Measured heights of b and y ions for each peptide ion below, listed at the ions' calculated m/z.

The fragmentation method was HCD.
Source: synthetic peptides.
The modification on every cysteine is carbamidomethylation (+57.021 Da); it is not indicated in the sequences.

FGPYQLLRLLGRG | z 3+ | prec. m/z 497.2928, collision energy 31
mz: 671.901 | abundance: 100 | ann: y12(2+); mz: 643.391 | abundance: 74 | ann: y11(2+); mz: 594.864 | abundance: 47 | ann: y10(2+); mz: 513.333 | abundance: 34 | ann: y9(2+); mz: 205.097 | abundance: 11 | ann: b2
mz: 449.303 | abundance: 10 | ann: y8(2+); mz: 392.761 | abundance: 4 | ann: y7(2+); mz: 289.162 | abundance: 2 | ann: y3; mz: 336.219 | abundance: 2 | ann: y6(2+); mz: 515.330 | abundance: 2 | ann: y5
mz: 402.246 | abundance: 1 | ann: y4

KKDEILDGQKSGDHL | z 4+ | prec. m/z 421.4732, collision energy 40
mz: 129.102 | abundance: 100 | ann: b2(2+); mz: 269.161 | abundance: 52 | ann: y2; mz: 528.241 | abundance: 43 | ann: y5; mz: 478.725 | abundance: 20 | ann: y9(2+); mz: 421.212 | abundance: 18 | ann: y8(2+)
mz: 384.188 | abundance: 17 | ann: y3; mz: 656.336 | abundance: 17 | ann: y6; mz: 501.267 | abundance: 15 | ann: b4; mz: 441.209 | abundance: 14 | ann: y4; mz: 257.197 | abundance: 11 | ann: b2
mz: 614.351 | abundance: 11 | ann: b5; mz: 132.102 | abundance: 10 | ann: y1; mz: 328.672 | abundance: 5 | ann: y6(2+); mz: 372.224 | abundance: 5 | ann: b3; mz: 535.267 | abundance: 4 | ann: y10(2+)
mz: 841.416 | abundance: 4 | ann: y8; mz: 956.443 | abundance: 4 | ann: y9; mz: 307.679 | abundance: 2 | ann: b5(2+)

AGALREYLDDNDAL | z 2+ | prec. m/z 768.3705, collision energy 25
mz: 667.305 | abundance: 100 | ann: b12(2+); mz: 874.478 | abundance: 34 | ann: b8; mz: 702.823 | abundance: 23 | ann: b13(2+); mz: 761.394 | abundance: 19 | ann: b7; mz: 203.139 | abundance: 15 | ann: y2
mz: 989.505 | abundance: 14 | ann: b9; mz: 609.791 | abundance: 10 | ann: b11(2+); mz: 1333.602 | abundance: 10 | ann: b12; mz: 552.770 | abundance: 9 | ann: b10(2+); mz: 1104.532 | abundance: 8 | ann: b10
mz: 469.288 | abundance: 7 | ann: b5; mz: 598.331 | abundance: 7 | ann: b6; mz: 132.102 | abundance: 6 | ann: y1; mz: 1218.575 | abundance: 5 | ann: b11; mz: 200.103 | abundance: 4 | ann: b3
mz: 1404.639 | abundance: 4 | ann: b13; mz: 318.166 | abundance: 3 | ann: y3; mz: 495.256 | abundance: 3 | ann: b9(2+); mz: 662.263 | abundance: 3 | ann: y6; mz: 775.347 | abundance: 3 | ann: y7
mz: 313.187 | abundance: 2 | ann: b4; mz: 432.209 | abundance: 2 | ann: y4; mz: 547.236 | abundance: 2 | ann: y5; mz: 129.066 | abundance: 1 | ann: b2; mz: 437.743 | abundance: 1 | ann: b8(2+)
mz: 1223.554 | abundance: 1 | ann: y10

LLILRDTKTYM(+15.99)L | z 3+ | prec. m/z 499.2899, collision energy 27
mz: 635.347 | abundance: 100 | ann: y10(2+); mz: 691.889 | abundance: 39 | ann: y11(2+); mz: 227.175 | abundance: 16 | ann: b2; mz: 578.805 | abundance: 13 | ann: y9(2+); mz: 132.102 | abundance: 4 | ann: y1
mz: 279.137 | abundance: 3 | ann: y2; mz: 682.884 | abundance: 3 | ann: b11(2+); mz: 522.263 | abundance: 2 | ann: y8(2+); mz: 442.201 | abundance: 1 | ann: y3

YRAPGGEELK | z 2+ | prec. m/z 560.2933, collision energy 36
mz: 860.390 | abundance: 100 | ann: b8; mz: 731.347 | abundance: 45 | ann: b7; mz: 147.113 | abundance: 41 | ann: y1; mz: 260.197 | abundance: 27 | ann: y2; mz: 973.474 | abundance: 15 | ann: b9
mz: 602.305 | abundance: 10 | ann: b6; mz: 320.172 | abundance: 9 | ann: b2; mz: 729.378 | abundance: 8 | ann: y7; mz: 366.177 | abundance: 7 | ann: b7(2+); mz: 391.209 | abundance: 7 | ann: b3
mz: 800.415 | abundance: 7 | ann: y8; mz: 430.698 | abundance: 4 | ann: b8(2+); mz: 545.283 | abundance: 4 | ann: b5; mz: 389.239 | abundance: 3 | ann: y3; mz: 632.325 | abundance: 2 | ann: y6
mz: 301.656 | abundance: 1 | ann: b6(2+); mz: 365.193 | abundance: 1 | ann: y7(2+); mz: 575.304 | abundance: 1 | ann: y5

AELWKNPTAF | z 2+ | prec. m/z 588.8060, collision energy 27
mz: 201.087 | abundance: 100 | ann: b2; mz: 166.086 | abundance: 80 | ann: y1; mz: 863.441 | abundance: 74 | ann: y7; mz: 677.362 | abundance: 60 | ann: y6; mz: 237.123 | abundance: 46 | ann: y2
mz: 976.525 | abundance: 38 | ann: y8; mz: 314.171 | abundance: 33 | ann: b3; mz: 742.388 | abundance: 33 | ann: b6; mz: 488.766 | abundance: 32 | ann: y8(2+); mz: 940.489 | abundance: 25 | ann: b8
mz: 1011.526 | abundance: 25 | ann: b9; mz: 435.224 | abundance: 23 | ann: y4; mz: 500.250 | abundance: 17 | ann: b4; mz: 549.267 | abundance: 17 | ann: y5; mz: 628.345 | abundance: 8 | ann: b5
mz: 470.748 | abundance: 6 | ann: b8(2+); mz: 506.267 | abundance: 6 | ann: b9(2+); mz: 338.171 | abundance: 3 | ann: y3; mz: 420.224 | abundance: 3 | ann: b7(2+); mz: 839.441 | abundance: 3 | ann: b7
mz: 432.224 | abundance: 2 | ann: y7(2+); mz: 371.698 | abundance: 1 | ann: b6(2+)

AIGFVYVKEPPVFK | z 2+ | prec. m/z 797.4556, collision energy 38
mz: 587.355 | abundance: 100 | ann: y5; mz: 294.181 | abundance: 44 | ann: y2; mz: 242.150 | abundance: 41 | ann: b3; mz: 185.128 | abundance: 31 | ann: b2; mz: 490.302 | abundance: 19 | ann: y4
mz: 147.113 | abundance: 15 | ann: y1; mz: 389.218 | abundance: 9 | ann: b4; mz: 716.398 | abundance: 7 | ann: y6; mz: 844.493 | abundance: 7 | ann: y7; mz: 1106.625 | abundance: 6 | ann: y9
mz: 943.561 | abundance: 5 | ann: y8; mz: 393.250 | abundance: 3 | ann: y3; mz: 488.287 | abundance: 3 | ann: b5; mz: 1007.556 | abundance: 3 | ann: b9; mz: 422.750 | abundance: 2 | ann: y7(2+)
mz: 472.284 | abundance: 2 | ann: y8(2+); mz: 553.816 | abundance: 2 | ann: y9(2+); mz: 601.334 | abundance: 2 | ann: b11(2+); mz: 651.350 | abundance: 2 | ann: b6; mz: 1205.693 | abundance: 2 | ann: y10
mz: 603.350 | abundance: 1 | ann: y10(2+)

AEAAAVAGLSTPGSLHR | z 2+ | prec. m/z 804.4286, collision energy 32
mz: 1095.591 | abundance: 100 | ann: y11; mz: 1024.553 | abundance: 84 | ann: y10; mz: 854.448 | abundance: 51 | ann: y8; mz: 666.368 | abundance: 46 | ann: y6; mz: 414.198 | abundance: 42 | ann: b5
mz: 272.124 | abundance: 39 | ann: b3; mz: 1194.659 | abundance: 35 | ann: y12; mz: 343.161 | abundance: 33 | ann: b4; mz: 513.267 | abundance: 23 | ann: b6; mz: 767.416 | abundance: 19 | ann: y7
mz: 201.087 | abundance: 17 | ann: b2; mz: 967.532 | abundance: 17 | ann: y9; mz: 1265.696 | abundance: 15 | ann: y13; mz: 175.119 | abundance: 11 | ann: y1; mz: 584.304 | abundance: 9 | ann: b7
mz: 641.325 | abundance: 7 | ann: b8; mz: 312.178 | abundance: 6 | ann: y2; mz: 754.409 | abundance: 4 | ann: b9; mz: 548.299 | abundance: 3 | ann: y11(2+); mz: 1336.733 | abundance: 3 | ann: y14
mz: 425.262 | abundance: 2 | ann: y3; mz: 512.294 | abundance: 2 | ann: y4; mz: 569.315 | abundance: 2 | ann: y5; mz: 597.833 | abundance: 2 | ann: y12(2+); mz: 633.352 | abundance: 2 | ann: y13(2+)
mz: 512.780 | abundance: 1 | ann: y10(2+); mz: 668.870 | abundance: 1 | ann: y14(2+); mz: 704.389 | abundance: 1 | ann: y15(2+); mz: 1407.770 | abundance: 1 | ann: y15

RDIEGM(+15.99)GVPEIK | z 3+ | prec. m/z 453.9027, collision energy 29
mz: 486.292 | abundance: 100 | ann: y4; mz: 571.283 | abundance: 54 | ann: b5; mz: 775.340 | abundance: 33 | ann: b7; mz: 260.197 | abundance: 29 | ann: y2; mz: 642.382 | abundance: 24 | ann: y6
mz: 514.262 | abundance: 15 | ann: b4; mz: 718.319 | abundance: 15 | ann: b6; mz: 243.650 | abundance: 12 | ann: y4(2+); mz: 359.663 | abundance: 12 | ann: b6(2+); mz: 147.113 | abundance: 11 | ann: y1
mz: 385.219 | abundance: 8 | ann: b3; mz: 286.145 | abundance: 7 | ann: b5(2+); mz: 388.174 | abundance: 5 | ann: b7(2+); mz: 272.135 | abundance: 4 | ann: b2; mz: 389.239 | abundance: 2 | ann: y3
mz: 585.361 | abundance: 2 | ann: y5; mz: 846.439 | abundance: 2 | ann: y8; mz: 874.409 | abundance: 2 | ann: b8

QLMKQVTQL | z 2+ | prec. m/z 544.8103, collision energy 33
mz: 242.150 | abundance: 100 | ann: b2; mz: 132.102 | abundance: 54 | ann: y1; mz: 847.471 | abundance: 38 | ann: y7; mz: 260.160 | abundance: 26 | ann: y2; mz: 728.412 | abundance: 25 | ann: b6
mz: 361.208 | abundance: 23 | ann: y3; mz: 829.460 | abundance: 23 | ann: b7; mz: 479.263 | abundance: 20 | ann: b8(2+); mz: 960.555 | abundance: 12 | ann: y8; mz: 716.430 | abundance: 11 | ann: y6

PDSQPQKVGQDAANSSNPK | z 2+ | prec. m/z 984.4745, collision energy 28
mz: 878.435 | abundance: 100 | ann: y17(2+); mz: 770.889 | abundance: 50 | ann: y15(2+); mz: 1088.497 | abundance: 41 | ann: y11; mz: 880.452 | abundance: 27 | ann: b8; mz: 244.166 | abundance: 23 | ann: y2
mz: 428.178 | abundance: 23 | ann: b4; mz: 788.390 | abundance: 23 | ann: y8; mz: 862.895 | abundance: 21 | ann: b17(2+); mz: 1187.565 | abundance: 19 | ann: y12; mz: 1540.771 | abundance: 16 | ann: y15
mz: 781.384 | abundance: 15 | ann: b7; mz: 1180.559 | abundance: 14 | ann: b11; mz: 903.417 | abundance: 9 | ann: y9; mz: 445.241 | abundance: 8 | ann: y4; mz: 358.208 | abundance: 7 | ann: y3
mz: 653.289 | abundance: 4 | ann: b6; mz: 935.948 | abundance: 4 | ann: y18(2+); mz: 1315.660 | abundance: 4 | ann: y13; mz: 532.273 | abundance: 3 | ann: y5; mz: 646.315 | abundance: 3 | ann: y6
mz: 717.353 | abundance: 3 | ann: y7; mz: 1065.532 | abundance: 3 | ann: b10; mz: 1724.783 | abundance: 3 | ann: b17; mz: 213.087 | abundance: 2 | ann: b2; mz: 1322.634 | abundance: 2 | ann: b13